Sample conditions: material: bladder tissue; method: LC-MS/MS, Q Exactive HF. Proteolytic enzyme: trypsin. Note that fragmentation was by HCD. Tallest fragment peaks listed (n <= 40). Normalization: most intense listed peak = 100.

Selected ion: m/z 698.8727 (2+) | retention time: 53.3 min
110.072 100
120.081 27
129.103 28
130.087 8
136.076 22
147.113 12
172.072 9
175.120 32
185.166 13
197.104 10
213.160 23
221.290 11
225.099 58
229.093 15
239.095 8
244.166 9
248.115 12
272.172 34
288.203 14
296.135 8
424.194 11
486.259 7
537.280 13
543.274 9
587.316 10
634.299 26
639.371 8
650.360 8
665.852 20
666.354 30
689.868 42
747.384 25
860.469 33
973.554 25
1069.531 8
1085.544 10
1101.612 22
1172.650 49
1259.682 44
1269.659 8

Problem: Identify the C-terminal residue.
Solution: R (arginine).

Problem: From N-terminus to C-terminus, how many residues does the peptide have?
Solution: 12 residues in total.

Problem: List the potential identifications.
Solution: HSAQLLLGC(+57.02)ELR
Confidence: almost certain

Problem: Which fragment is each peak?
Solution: imm H at 110.07; b2+ at 225.10; y10+ at 1172.65; y11+ at 1259.68; prec-H2O++ at 689.87; y7+ at 860.47; y1+ at 175.12; y5+ at 634.30; y8+ at 973.55; y6+ at 747.38; y9+ at 1101.61; y2+ at 288.20; b5+ at 537.28; b4+ at 424.19; a2+ at 197.10; b6+ at 650.36; b3+ at 296.14

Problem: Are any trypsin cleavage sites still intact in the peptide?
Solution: Zero missed sites.

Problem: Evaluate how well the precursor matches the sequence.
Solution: The calculated value is m/z 698.8719, and the resulting error is +1.1 ppm.